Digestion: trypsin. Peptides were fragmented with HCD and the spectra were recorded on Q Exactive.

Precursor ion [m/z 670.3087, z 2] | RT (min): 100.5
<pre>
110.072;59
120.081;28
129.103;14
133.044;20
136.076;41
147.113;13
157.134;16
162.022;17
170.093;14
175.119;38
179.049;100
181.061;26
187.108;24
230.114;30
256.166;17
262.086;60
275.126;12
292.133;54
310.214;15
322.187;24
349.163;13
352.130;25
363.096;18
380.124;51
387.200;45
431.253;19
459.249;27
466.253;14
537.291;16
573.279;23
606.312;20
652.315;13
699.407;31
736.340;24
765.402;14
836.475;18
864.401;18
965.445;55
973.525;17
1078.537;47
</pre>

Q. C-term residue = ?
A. R, arginine.

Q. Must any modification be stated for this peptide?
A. Yes. Modification entry: oxidation on M2.

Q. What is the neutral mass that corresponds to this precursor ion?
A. 1338.603 Da, obtained as 2 × (m/z − 1.00728).

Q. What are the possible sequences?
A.
- NM(+15.99)ITQYWPDR, probability 0.99

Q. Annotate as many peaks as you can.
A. 136.076 (imm Y), 175.119 (y1), 262.086 (b2), 387.200 (y3), 573.279 (y4), 736.340 (y5), 864.401 (y6), 965.445 (y7), 1078.537 (y8)

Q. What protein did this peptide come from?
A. Importin-7 (IPO7, O95373, Homo sapiens), residues 62 to 71 (other genes whose proteins hold it: 10).

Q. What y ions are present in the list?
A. y1, y3, y4, y5, y6, y7 and y8.

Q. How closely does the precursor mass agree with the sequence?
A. Theoretical m/z = 670.3086, thus error = +0.1 ppm.

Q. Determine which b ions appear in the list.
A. b2.